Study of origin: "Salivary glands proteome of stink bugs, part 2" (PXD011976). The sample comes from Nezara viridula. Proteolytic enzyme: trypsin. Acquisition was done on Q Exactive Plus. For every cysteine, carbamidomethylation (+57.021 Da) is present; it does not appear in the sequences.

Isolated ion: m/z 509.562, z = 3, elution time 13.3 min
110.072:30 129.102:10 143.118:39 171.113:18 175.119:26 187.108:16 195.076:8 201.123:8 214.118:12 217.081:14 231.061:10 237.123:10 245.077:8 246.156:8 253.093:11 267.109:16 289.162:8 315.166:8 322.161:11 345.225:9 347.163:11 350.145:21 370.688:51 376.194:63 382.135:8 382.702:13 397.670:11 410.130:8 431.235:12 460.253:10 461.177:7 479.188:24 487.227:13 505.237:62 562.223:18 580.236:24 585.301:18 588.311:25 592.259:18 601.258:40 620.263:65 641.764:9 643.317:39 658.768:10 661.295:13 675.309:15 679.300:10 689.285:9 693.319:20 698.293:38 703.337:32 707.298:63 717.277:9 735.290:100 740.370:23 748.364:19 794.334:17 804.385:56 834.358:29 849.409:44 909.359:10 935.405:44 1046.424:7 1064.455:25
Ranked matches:
  IPDHETVDDESNR (confidence 99%)
PTMs: none
Formula: C61H95N19O27
Theoretical neutral mass: 1525.6645 Da
Bond coverage: 12 of 12
Taxon: Nezara viridula
Measured neutral mass: 1525.664 Da
Stretches of unproven order: none
Peak assignments: 110.072 is imm. H, 175.119 is y1, 201.123 is int. TV, 217.081 is int. ES, 231.061 is int. DD, 245.077 is int. DE, 253.093 is int. DH, 267.109 is int. HE, 289.162 is y2, 347.163 is b6++, 350.145 is int. PDH, 376.194 is y3, 382.135 is int. DHE, 479.188 is int. PDHE, 487.227 is y4-H2O, 505.237 is y4, 580.236 is int. PDHET, 601.258 is y10++, 620.263 is y5, 658.768 is y11++, 675.309 is b6-H2O, 679.300 is int. PDHETV, 693.319 is b6, 698.293 is y12-H2O++, 707.298 is y12++, 717.277 is y6-H2O, 735.290 is y6, 834.358 is y7, 935.405 is y8, 1064.455 is y9
Probably mixed in: GGVTDQDVAR (2+), giving 214.118 is b3, 246.156 is y2, 315.166 is b4, 345.225 is y3, 460.253 is y4, 588.311 is y5, 703.337 is y6, 804.385 is y7